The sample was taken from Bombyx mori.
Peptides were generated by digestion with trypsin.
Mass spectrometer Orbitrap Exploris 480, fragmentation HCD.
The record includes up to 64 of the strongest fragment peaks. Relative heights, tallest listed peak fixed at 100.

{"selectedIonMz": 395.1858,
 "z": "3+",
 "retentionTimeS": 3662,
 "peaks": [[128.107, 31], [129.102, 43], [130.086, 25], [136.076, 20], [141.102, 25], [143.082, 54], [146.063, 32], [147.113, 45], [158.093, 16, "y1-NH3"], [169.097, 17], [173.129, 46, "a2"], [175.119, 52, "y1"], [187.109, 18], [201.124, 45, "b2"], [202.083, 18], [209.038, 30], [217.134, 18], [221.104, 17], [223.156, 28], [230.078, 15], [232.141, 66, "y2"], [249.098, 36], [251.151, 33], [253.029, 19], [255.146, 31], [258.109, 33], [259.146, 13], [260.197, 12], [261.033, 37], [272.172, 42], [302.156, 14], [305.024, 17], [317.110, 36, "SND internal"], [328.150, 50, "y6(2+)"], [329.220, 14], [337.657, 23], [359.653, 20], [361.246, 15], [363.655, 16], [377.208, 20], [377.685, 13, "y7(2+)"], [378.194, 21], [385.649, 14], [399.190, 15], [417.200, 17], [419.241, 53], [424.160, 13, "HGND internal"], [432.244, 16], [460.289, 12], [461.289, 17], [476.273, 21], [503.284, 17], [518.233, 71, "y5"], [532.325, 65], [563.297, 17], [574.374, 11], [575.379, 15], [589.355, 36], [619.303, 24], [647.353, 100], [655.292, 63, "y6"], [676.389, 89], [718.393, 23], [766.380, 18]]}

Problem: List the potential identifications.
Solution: LSNDVHGNDGR, 99%

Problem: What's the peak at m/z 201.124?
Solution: m/z 201.124, ion b2, the first 2 residues (LS), charge 1+.

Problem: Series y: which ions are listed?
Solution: y1, y2, y5, y6 and y7.